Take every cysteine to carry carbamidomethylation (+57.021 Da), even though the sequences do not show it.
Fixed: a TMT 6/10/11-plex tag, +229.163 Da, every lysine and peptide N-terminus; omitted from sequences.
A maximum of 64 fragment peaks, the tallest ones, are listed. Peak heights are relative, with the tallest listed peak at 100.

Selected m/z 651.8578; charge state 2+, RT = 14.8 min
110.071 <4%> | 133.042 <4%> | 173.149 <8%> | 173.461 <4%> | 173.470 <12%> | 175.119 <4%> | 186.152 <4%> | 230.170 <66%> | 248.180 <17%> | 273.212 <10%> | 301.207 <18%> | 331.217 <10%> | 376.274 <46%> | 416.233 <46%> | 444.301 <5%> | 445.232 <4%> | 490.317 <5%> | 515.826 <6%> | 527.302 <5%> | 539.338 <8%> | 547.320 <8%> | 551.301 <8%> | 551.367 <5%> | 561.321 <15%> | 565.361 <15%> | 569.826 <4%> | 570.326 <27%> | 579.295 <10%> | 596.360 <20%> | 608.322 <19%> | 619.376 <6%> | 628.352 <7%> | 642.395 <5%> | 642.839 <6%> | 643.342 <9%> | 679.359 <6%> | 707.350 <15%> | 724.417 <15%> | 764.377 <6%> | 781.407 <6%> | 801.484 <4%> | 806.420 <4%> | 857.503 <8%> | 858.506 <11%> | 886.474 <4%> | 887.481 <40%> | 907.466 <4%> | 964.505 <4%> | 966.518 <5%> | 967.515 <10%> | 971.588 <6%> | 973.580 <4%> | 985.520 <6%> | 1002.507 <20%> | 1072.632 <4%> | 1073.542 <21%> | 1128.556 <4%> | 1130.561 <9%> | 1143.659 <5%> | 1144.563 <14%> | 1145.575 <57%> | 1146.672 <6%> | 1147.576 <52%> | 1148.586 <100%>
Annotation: 230.170 -> intact tag | 273.212 -> a1 | 301.207 -> b1 | 416.233 -> b2 | 539.338 -> y2 | 551.301 -> a3 | 561.321 -> b6 2+ | 579.295 -> b3 | 596.360 -> y3 | 643.342 -> p-NH3 2+ | 679.359 -> a4 | 707.350 -> b4 | 724.417 -> y4 | 764.377 -> b5 | 887.481 -> y5 | 1002.507 -> y6
Best match: ADYQGKY [99%]
Modified residues: only the fixed ones; Calculated mass: 1301.7021 Da; Error: -0.8 ppm; Explained intensity: 35%; Backbone bonds with an ion: 6 of 6; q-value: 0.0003; Organism: Chaetomium thermophilum

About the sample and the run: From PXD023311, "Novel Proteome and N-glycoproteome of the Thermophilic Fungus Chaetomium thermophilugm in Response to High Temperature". The sample under study is from Thermochaetoides thermophila. Sample conditions: strain: CGMCC 3.17990; material: mycelium; medium: CCM medium; time: 3 days growth; temperature: 30, 50 and 55 °C mixed in one TMT set; fraction: 17. Digestion enzyme: trypsin. Instrument: Q Exactive Plus; fragmentation: HCD.